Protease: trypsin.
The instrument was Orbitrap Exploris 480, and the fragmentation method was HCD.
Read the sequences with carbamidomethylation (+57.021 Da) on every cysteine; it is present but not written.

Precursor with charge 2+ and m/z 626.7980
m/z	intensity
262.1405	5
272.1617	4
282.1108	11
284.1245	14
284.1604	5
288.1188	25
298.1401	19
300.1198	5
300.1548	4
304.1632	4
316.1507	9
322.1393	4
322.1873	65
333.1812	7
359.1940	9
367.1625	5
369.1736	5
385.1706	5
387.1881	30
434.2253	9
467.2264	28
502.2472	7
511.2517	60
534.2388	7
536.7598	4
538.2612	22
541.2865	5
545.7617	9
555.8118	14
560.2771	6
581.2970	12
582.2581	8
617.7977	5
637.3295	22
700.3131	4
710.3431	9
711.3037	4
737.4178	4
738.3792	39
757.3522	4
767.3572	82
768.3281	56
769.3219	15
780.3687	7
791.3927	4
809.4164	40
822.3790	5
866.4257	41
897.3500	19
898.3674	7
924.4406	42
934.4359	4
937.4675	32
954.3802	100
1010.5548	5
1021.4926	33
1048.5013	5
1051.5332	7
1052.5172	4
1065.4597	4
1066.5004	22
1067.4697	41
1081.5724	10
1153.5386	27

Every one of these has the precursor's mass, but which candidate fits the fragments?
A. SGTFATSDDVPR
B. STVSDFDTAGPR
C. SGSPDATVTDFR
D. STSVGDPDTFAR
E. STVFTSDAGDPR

C. Ion matches (b and y): 0 for A, 0 for B, 8 for C, 0 for D and 0 for E.

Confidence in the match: 90%
Peaks accounted for: ATV internal at 272.1617 | SPD-18 internal at 282.1108 | PDA internal at 284.1245 | DAT internal at 288.1188 | SPD internal at 300.1198 | y2 at 322.1873 | PDAT internal at 385.1706 | y9-18^2 at 502.2472 | y9^2 at 511.2517 | y4 at 538.2612 | y10-18^2 at 545.7617 | y5 at 637.3295 | y6 at 738.3792 | y7 at 809.4164 | y8 at 924.4406 | y9 at 1021.4926
Further peaks fit a co-eluting peptide: VSEAVGEFTADK, charge 2, m/z 626.81; its peaks: y2 at 262.1405 | b3 at 316.1507 | b4 at 387.1881 | y4 at 434.2253 | y7 at 767.3572 | y8 at 866.4257 | y9 at 937.4675 | y10 at 1066.5004 | y11 at 1153.5386